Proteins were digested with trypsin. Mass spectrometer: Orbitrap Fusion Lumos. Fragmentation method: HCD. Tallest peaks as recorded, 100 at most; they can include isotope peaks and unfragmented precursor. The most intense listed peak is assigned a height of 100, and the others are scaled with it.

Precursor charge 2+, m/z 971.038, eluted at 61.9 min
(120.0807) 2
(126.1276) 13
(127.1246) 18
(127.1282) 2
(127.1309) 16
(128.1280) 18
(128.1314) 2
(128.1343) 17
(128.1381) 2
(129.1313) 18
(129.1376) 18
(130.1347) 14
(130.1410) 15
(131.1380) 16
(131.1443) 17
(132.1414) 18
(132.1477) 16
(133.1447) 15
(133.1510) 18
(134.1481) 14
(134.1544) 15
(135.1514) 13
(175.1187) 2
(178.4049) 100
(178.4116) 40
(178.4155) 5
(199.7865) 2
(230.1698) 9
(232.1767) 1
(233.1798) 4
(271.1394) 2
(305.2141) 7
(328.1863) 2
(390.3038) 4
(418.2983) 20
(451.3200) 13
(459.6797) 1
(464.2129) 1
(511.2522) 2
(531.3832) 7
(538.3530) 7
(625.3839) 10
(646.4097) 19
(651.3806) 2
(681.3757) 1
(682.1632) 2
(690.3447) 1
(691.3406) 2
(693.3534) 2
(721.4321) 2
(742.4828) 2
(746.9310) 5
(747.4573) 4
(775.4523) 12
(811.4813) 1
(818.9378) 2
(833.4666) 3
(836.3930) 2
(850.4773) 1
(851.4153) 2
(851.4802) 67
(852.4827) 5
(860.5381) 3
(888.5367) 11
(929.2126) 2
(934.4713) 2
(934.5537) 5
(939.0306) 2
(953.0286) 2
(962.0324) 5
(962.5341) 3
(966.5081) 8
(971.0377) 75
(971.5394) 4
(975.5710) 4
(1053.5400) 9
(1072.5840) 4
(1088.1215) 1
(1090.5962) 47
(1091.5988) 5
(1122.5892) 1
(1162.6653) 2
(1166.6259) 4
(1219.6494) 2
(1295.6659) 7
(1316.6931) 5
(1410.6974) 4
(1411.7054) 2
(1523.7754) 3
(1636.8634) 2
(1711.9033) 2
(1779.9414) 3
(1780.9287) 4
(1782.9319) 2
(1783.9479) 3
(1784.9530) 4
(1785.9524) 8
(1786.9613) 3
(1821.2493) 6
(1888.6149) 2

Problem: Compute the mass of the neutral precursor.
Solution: 1940.061 Da, from (m/z − 1.00728) × 2.

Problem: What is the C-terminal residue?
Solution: Lysine, written K.

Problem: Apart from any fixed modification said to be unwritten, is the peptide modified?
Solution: The answer is yes: a TMTpro tag on the N-terminus and a TMTpro tag on K12.

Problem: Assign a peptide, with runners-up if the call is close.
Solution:
- (tmtpro)-LLDELSDPESSK(tmtpro)	99%

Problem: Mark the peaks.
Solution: 451.32 [y1]; 538.35 [y2]; 625.38 [y3]; 851.48 [y5]; 966.51 [y6]; 1053.54 [y7]; 1166.63 [y8]; 1295.67 [y9]; 1410.70 [y10]; 1523.78 [y11]; 418.30 [b1]; 531.38 [b2]; 646.41 [b3]; 775.45 [b4]; 888.54 [b5]; 975.57 [b6]; 1090.60 [b7]; 1316.69 [b9]; 833.47 [y5-H2O]; 1072.58 [b7-H2O]; 390.30 [a1]; 747.46 [a4]; 860.54 [a5]; 962.03 [precursor-H2O^2+]; 971.04 [precursor^2+]; 305.21 [whole tag]; 126.13 [reporter]; 127.12 [reporter]; 127.13 [reporter]; 127.13 [reporter]; 128.13 [reporter]; 128.13 [reporter]; 128.13 [reporter]; 128.14 [reporter]; 129.13 [reporter]; 129.14 [reporter]; 130.13 [reporter]; 130.14 [reporter]; 131.14 [reporter]; 131.14 [reporter]; 132.14 [reporter]; 132.15 [reporter]; 133.14 [reporter]; 133.15 [reporter]; 134.15 [reporter]; 134.15 [reporter]; 135.15 [reporter]; 852.48 [y5 13C]; 962.53 [precursor-H2O^2+ 13C]; 971.54 [precursor^2+ 13C]; 1091.60 [b7 13C]; 1411.71 [y10 13C]

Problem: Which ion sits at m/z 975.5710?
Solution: m/z 975.5710 is identified as b6, representing the first 6 residues (LLDELS), charge 1+.

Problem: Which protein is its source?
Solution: DmX-like protein 2 (DMXL2, Q8TDJ6), residues 802 to 813.

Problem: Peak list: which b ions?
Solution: b1, b2, b3, b4, b5, b6, b7 and b9.

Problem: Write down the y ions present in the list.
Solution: y1, y2, y3, y5, y6, y7, y8, y9, y10 and y11.